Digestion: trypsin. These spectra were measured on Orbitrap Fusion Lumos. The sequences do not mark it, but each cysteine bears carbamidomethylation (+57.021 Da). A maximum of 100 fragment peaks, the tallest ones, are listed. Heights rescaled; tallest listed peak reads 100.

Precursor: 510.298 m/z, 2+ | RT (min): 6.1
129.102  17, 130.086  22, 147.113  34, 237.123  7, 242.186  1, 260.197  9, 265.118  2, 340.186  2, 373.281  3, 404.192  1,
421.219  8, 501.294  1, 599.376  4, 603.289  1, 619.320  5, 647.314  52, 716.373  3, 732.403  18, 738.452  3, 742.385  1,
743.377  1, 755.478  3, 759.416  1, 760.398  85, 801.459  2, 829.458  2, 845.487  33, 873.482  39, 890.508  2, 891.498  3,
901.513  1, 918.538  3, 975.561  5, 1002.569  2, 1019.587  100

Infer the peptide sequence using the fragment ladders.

The precursor is at m/z 510.298, its charge is 2+, and its neutral mass is 1018.581 Da.

The y ladder begins at 19.018 (water plus a proton) and is read from the C-terminus:
y1 147.113: +128.095 = K
y2 260.197: +113.084 = L/I
y3 373.281: +113.084 = L/I
y5 599.376: +226.095 = a mass that would fit E + P
y6 755.478: +156.102 = R
y7 918.538: +163.060 = Y
From the last y ion to the intact peptide (MH+): 101.05 = T

b fragments, read from the N-terminus, starting with one proton (1.007):
b2 265.118: +264.111 = a mass that would fit T + Y
b3 421.219: +156.101 = R
b5 647.314: +226.095 = a mass that would fit E + P
b6 760.398: +113.084 = L/I
b7 873.482: +113.084 = L/I
Delta (MH+ - H2O - last b): 128.10 = K

Reading, N- to C-terminus: TYR[gap 226.095]LLK (unresolved stretches are given as masses). L stands for leucine or isoleucine, which have the same mass.

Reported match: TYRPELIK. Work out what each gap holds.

- PE: calculated 226.095, observed 226.095
Calculated mass 1018.581 Da; observed 1018.581 Da.

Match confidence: 99%
Marked peaks: 129.102 [y1-H2O] | 130.086 [y1-NH3] | 147.113 [y1] | 237.123 [a2] | 242.186 [y2-H2O] | 260.197 [y2] | 265.118 [b2] | 340.186 [int. PEL] | 373.281 [y3] | 404.192 [b3-NH3] | 421.219 [b3] | 501.294 [precursor-H2O 2+] | 599.376 [y5] | 619.320 [a5] | 647.314 [b5] | 732.403 [a6] | 738.452 [y6-NH3] | 742.385 [b6-H2O] | 743.377 [b6-NH3] | 755.478 [y6] | 760.398 [b6] | 845.487 [a7] | 873.482 [b7] | 901.513 [y7-NH3] | 918.538 [y7] | 1019.587 [precursor]